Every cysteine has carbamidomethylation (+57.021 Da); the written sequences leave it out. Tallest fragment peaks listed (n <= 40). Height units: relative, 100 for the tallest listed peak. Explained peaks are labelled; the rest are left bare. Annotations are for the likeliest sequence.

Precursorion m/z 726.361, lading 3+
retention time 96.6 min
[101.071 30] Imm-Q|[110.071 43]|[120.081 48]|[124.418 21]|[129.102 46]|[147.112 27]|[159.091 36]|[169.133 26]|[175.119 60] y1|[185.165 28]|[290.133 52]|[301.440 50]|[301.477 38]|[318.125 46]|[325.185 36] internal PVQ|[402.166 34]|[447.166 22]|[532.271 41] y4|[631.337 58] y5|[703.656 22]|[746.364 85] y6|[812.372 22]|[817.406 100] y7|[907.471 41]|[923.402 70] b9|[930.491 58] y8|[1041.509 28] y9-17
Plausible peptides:
1. SPEPPQESAPVQIADVEVER (confidence 90%)
Chemical formula: C93H149N25O35; Matched intensity: 49%; Backbone bonds with an ion: 7 of 19; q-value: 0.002; Precursor neutral mass: 2176.061 Da; Stretches of unproven order: S1-A9, P10-Q12, E17-E19

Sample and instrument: The sample material stems from Sus scrofa domesticus. The digest was prepared with trypsin. Mass spectrometer Q Exactive HF, fragmentation HCD.